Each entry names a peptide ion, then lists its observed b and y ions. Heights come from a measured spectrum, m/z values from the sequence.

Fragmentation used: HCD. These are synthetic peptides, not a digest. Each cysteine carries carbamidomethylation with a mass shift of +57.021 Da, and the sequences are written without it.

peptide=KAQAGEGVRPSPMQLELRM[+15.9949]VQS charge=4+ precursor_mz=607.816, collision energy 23
BEGIN PEAKS
(106.050 | 20.6) [y1]
(234.108 | 11.8) [y2]
(393.547 | 5.9) [b12³⁺]
(437.228 | 2.9) [b13³⁺]
(479.914 | 20.6) [b14³⁺]
(517.608 | 14.7) [b15³⁺]
(541.291 | 17.7) [b11²⁺]
(560.623 | 5.9) [b16³⁺]
(598.317 | 11.8) [b17³⁺]
(636.313 | 5.9) [y5]
(650.351 | 5.9) [b18³⁺]
(655.338 | 47.1) [b13²⁺]
(699.363 | 17.7) [b19³⁺]
(719.367 | 55.9) [b14²⁺]
(732.386 | 100.0) [b20³⁺]
(749.397 | 8.8) [y6]
(767.388 | 5.9) [y21³⁺]
(775.072 | 50.0) [b21³⁺]
(775.909 | 11.8) [b15²⁺]
(840.430 | 8.8) [b16²⁺]
(878.440 | 8.8) [y7]
(991.524 | 5.9) [y8]
END PEAKS

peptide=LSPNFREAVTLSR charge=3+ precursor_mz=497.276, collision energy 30
BEGIN PEAKS
(175.119 | 3.0) [y1]
(201.123 | 9.0) [b2]
(238.645 | 1.0) [y4²⁺]
(262.151 | 2.0) [y2]
(375.235 | 3.0) [y3]
(458.238 | 1.0) [b8²⁺]
(466.270 | 1.0) [y8²⁺]
(476.283 | 10.0) [y4]
(539.804 | 8.0) [y9²⁺]
(575.351 | 2.0) [y5]
(596.825 | 21.0) [y10²⁺]
(645.352 | 100.0) [y11²⁺]
(688.868 | 23.0) [y12²⁺]
END PEAKS

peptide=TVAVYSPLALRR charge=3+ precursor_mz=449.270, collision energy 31
BEGIN PEAKS
(175.119 | 6.0) [y1]
(201.123 | 15.0) [b2]
(272.160 | 5.0) [b3]
(363.243 | 8.0) [y6²⁺]
(406.759 | 6.0) [y7²⁺]
(488.290 | 20.0) [y8²⁺]
(537.825 | 16.0) [y9²⁺]
(573.343 | 100.0) [y10²⁺]
(622.877 | 4.0) [y11²⁺]
(725.478 | 5.0) [y6]
(812.510 | 2.0) [y7]
(975.573 | 2.0) [y8]
END PEAKS

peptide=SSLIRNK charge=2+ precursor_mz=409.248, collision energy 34
BEGIN PEAKS
(147.113 | 12.0) [y1]
(175.071 | 23.0) [b2]
(261.156 | 7.0) [y2]
(265.674 | 4.0) [y4²⁺]
(288.155 | 3.0) [b3]
(322.216 | 26.0) [y5²⁺]
(365.732 | 25.0) [y6²⁺]
(401.239 | 2.0) [b4]
(417.257 | 35.0) [y3]
(530.341 | 100.0) [y4]
(557.341 | 5.0) [b5]
(643.425 | 74.0) [y5]
(671.383 | 5.0) [b6]
(730.457 | 23.0) [y6]
END PEAKS

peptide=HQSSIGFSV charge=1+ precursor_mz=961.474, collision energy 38
BEGIN PEAKS
(205.118 | 8.0) [y2]
(266.125 | 100.0) [b2]
(353.157 | 15.0) [b3]
(440.189 | 18.0) [b4]
(553.273 | 4.0) [b5]
(610.294 | 5.0) [b6]
(757.363 | 2.0) [b7]
END PEAKS

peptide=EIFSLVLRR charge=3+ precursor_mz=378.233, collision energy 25
BEGIN PEAKS
(175.119 | 4.0) [y1]
(272.190 | 4.0) [y4²⁺]
(328.732 | 11.0) [y5²⁺]
(372.248 | 63.0) [y6²⁺]
(444.304 | 1.0) [y3]
(445.782 | 100.0) [y7²⁺]
(502.324 | 2.0) [y8²⁺]
(543.373 | 1.0) [y4]
END PEAKS

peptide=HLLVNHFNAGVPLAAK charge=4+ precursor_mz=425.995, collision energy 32
BEGIN PEAKS
(147.113 | 20.0) [y1]
(218.150 | 23.0) [y2]
(250.166 | 85.0) [y5²⁺]
(251.150 | 47.0) [b2]
(289.187 | 47.0) [y3]
(357.706 | 37.0) [b6²⁺]
(364.234 | 8.0) [b3]
(402.271 | 37.0) [y4]
(431.240 | 24.0) [b7²⁺]
(463.303 | 5.0) [b4]
(488.262 | 100.0) [b8²⁺]
(499.324 | 92.0) [y5]
(523.780 | 45.0) [b9²⁺]
(552.291 | 91.0) [b10²⁺]
(577.346 | 19.0) [b5]
(598.392 | 1.0) [y6]
(601.825 | 4.0) [b11²⁺]
(714.405 | 14.0) [b6]
(861.473 | 2.0) [b7]
(1103.574 | 3.0) [b10]
END PEAKS

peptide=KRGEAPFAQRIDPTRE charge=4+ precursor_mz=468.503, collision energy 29
BEGIN PEAKS
(236.137 | 2.1) [b4²⁺]
(251.635 | 1.0) [y4²⁺]
(271.656 | 10.3) [b5²⁺]
(320.182 | 26.8) [b6²⁺]
(381.212 | 2.1) [b10³⁺]
(393.716 | 12.4) [b7²⁺]
(429.235 | 4.1) [b8²⁺]
(443.902 | 60.8) [y11³⁺]
(457.249 | 16.5) [b12³⁺]
(467.581 | 2.1) [y12³⁺]
(471.267 | 9.3) [b4]
(502.262 | 51.6) [y4]
(507.770 | 19.6) [y8²⁺]
(542.305 | 38.1) [b5]
(543.289 | 100.0) [y9²⁺]
(581.636 | 1.0) [y15³⁺]
(616.823 | 79.4) [y10²⁺]
(665.349 | 45.4) [y11²⁺]
(685.370 | 2.1) [b12²⁺]
(700.868 | 2.1) [y12²⁺]
(786.426 | 1.0) [b7]
END PEAKS

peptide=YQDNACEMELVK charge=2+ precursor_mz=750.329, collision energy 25
BEGIN PEAKS
(147.113 | 19.0) [y1]
(246.181 | 11.0) [y2]
(292.129 | 56.0) [b2]
(359.265 | 14.0) [y3]
(407.156 | 14.0) [b3]
(488.308 | 9.0) [y4]
(521.199 | 3.0) [b4]
(592.236 | 11.0) [b5]
(619.348 | 13.0) [y5]
(668.797 | 17.0) [y11²⁺]
(748.391 | 11.0) [y6]
(908.422 | 35.0) [y7]
(979.459 | 21.0) [y8]
(1093.502 | 24.0) [y9]
(1208.529 | 100.0) [y10]
(1353.545 | 3.0) [b11]
END PEAKS

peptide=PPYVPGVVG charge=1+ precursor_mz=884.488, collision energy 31
BEGIN PEAKS
(175.108 | 1.0) [y2]
(195.113 | 4.0) [b2]
(358.176 | 46.0) [b3]
(428.250 | 40.0) [y5]
(457.245 | 100.0) [b4]
(527.319 | 4.0) [y6]
(554.297 | 4.0) [b5]
(611.319 | 6.0) [b6]
(710.387 | 17.0) [b7]
(787.435 | 2.0) [y8]
(809.456 | 7.0) [b8]
END PEAKS

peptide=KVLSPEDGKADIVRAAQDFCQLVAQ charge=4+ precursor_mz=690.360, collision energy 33
BEGIN PEAKS
(147.076 | 100.0) [y1]
(218.114 | 87.0) [y2]
(228.171 | 6.0) [b2]
(317.182 | 3.0) [y3]
(341.255 | 7.0) [b3]
(428.287 | 8.0) [b4]
(513.285 | 3.0) [b10²⁺]
(570.798 | 3.0) [b11²⁺]
(593.664 | 4.0) [b17³⁺]
(632.006 | 38.0) [b18³⁺]
(681.029 | 26.0) [b19³⁺]
(734.372 | 14.0) [b20³⁺]
(754.925 | 4.0) [b14²⁺]
(769.409 | 10.0) [b7]
(777.058 | 25.0) [b21³⁺]
(777.718 | 17.0) [y21³⁺]
(814.753 | 5.0) [b22³⁺]
(825.962 | 5.0) [b16²⁺]
(889.992 | 11.0) [b17²⁺]
(947.505 | 31.0) [b18²⁺]
(1021.039 | 35.0) [b19²⁺]
(1101.055 | 26.0) [b20²⁺]
(1165.084 | 40.0) [b21²⁺]
(1166.073 | 20.0) [y21²⁺]
(1221.626 | 10.0) [b22²⁺]
END PEAKS

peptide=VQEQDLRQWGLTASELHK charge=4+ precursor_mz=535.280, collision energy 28
BEGIN PEAKS
(147.113 | 16.0) [y1]
(228.134 | 66.0) [b2]
(284.172 | 27.0) [y2]
(307.169 | 13.0) [y5²⁺]
(342.687 | 18.0) [y6²⁺]
(357.177 | 11.0) [b3]
(393.211 | 52.0) [y7²⁺]
(397.256 | 20.0) [y3]
(435.227 | 1.0) [b7²⁺]
(449.753 | 7.0) [y8²⁺]
(475.925 | 2.0) [y12³⁺]
(478.264 | 5.0) [y9²⁺]
(485.235 | 4.0) [b4]
(499.257 | 7.0) [b8²⁺]
(513.619 | 22.0) [y13³⁺]
(526.298 | 17.0) [y4]
(551.962 | 2.0) [y14³⁺]
(592.296 | 2.0) [b9²⁺]
(594.648 | 8.0) [y15³⁺]
(600.262 | 12.0) [b5]
(613.330 | 100.0) [y5]
(620.807 | 65.0) [b10²⁺]
(637.662 | 20.0) [y16³⁺]
(677.349 | 10.0) [b11²⁺]
(680.348 | 15.0) [y17³⁺]
(684.367 | 93.0) [y6]
(713.383 | 12.0) [y12²⁺]
(727.873 | 4.0) [b12²⁺]
(769.926 | 14.0) [y13²⁺]
(785.415 | 98.0) [y7]
(827.439 | 27.0) [y14²⁺]
(869.448 | 5.0) [b7]
(891.468 | 10.0) [y15²⁺]
(898.499 | 10.0) [y8]
(955.521 | 17.0) [y9]
(997.506 | 8.0) [b8]
(1240.607 | 5.0) [b10]
END PEAKS